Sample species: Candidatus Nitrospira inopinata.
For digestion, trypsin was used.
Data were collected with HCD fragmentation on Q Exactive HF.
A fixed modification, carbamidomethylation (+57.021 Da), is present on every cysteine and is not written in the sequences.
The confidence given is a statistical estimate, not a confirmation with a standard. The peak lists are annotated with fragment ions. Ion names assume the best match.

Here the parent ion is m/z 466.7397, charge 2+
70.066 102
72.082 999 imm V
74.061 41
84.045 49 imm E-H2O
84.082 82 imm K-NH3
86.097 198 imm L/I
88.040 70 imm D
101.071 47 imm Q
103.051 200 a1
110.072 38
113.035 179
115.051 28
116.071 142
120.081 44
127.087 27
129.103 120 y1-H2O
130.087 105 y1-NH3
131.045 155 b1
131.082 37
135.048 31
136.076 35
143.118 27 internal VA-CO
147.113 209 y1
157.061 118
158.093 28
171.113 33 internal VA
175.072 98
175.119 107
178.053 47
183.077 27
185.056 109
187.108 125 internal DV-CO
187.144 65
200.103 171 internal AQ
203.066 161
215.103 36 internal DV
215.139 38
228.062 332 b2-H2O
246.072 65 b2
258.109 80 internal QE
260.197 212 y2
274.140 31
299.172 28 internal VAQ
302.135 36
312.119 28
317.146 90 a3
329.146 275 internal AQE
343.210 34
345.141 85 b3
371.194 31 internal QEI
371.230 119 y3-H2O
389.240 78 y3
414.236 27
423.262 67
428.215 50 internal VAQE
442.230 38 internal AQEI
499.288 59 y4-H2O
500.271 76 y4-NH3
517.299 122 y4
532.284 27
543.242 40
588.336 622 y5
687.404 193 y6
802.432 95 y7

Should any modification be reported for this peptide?
Yes, as follows: carbamylation on the N-terminus.

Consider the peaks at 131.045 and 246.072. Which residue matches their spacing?
Taking the difference yields 115.027, in agreement with aspartate (D), residue mass 115.027.

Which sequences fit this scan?
(+43.01)-SDVAQEIK
Match confidence: highly likely
Other candidates: -

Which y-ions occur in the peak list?
y1, y2, y3, y4, y5, y6 and y7.

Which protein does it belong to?
Peroxiredoxin (NITINOP_0519, A0A0S4KMA8), residues 2 to 9.